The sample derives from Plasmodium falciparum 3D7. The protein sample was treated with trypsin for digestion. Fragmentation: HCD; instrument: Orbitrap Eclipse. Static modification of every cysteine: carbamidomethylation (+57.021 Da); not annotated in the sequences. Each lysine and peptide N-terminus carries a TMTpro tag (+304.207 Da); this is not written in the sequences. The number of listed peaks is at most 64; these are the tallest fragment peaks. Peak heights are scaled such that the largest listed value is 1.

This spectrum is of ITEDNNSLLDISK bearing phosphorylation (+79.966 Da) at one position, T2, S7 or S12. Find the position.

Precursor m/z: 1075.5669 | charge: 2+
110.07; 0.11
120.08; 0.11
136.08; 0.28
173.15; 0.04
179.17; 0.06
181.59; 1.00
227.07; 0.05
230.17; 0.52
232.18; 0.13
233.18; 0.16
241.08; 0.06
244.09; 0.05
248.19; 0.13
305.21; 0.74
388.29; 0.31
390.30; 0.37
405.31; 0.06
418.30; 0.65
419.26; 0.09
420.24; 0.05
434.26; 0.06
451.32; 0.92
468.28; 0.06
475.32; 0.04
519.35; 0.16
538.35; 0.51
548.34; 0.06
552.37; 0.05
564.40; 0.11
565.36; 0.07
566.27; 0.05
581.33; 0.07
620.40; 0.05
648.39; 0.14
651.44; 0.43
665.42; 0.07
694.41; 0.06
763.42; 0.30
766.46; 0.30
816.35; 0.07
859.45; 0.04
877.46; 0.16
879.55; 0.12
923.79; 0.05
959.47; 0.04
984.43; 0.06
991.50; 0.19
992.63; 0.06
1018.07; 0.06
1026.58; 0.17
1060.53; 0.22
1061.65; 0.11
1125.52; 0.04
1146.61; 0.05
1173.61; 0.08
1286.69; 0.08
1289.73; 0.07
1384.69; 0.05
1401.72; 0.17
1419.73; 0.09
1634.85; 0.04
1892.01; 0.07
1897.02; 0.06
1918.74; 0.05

Localized to S7: ITEDNNS[+79.9663]LLDISK. The evidence from b4 at 763.42, b5 at 877.46 and b6 at 991.50 fits S7 and not T2. The ions y2 at 538.35, y3 at 651.44 and y4 at 766.46 fit S7 and not S12.

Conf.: 0.99
Annotated peaks: 305.21 (tag ion) | 390.30 (a1) | 418.30 (b1) | 451.32 (y1) | 519.35 (b2) | 538.35 (y2) | 620.40 (a3) | 648.39 (b3) | 651.44 (y3) | 763.42 (b4) | 766.46 (y4) | 859.45 (b5-H2O) | 877.46 (b5) | 879.55 (y5) | 991.50 (b6) | 992.63 (y6) | 1026.58 (prec-H3PO4^2) | 1060.53 (b7-H3PO4) | 1061.65 (y7-H3PO4) | 1173.61 (b8-H3PO4) | 1286.69 (b9-H3PO4) | 1289.73 (y9-H3PO4) | 1401.72 (b10-H3PO4) | 1634.85 (y12-H3PO4)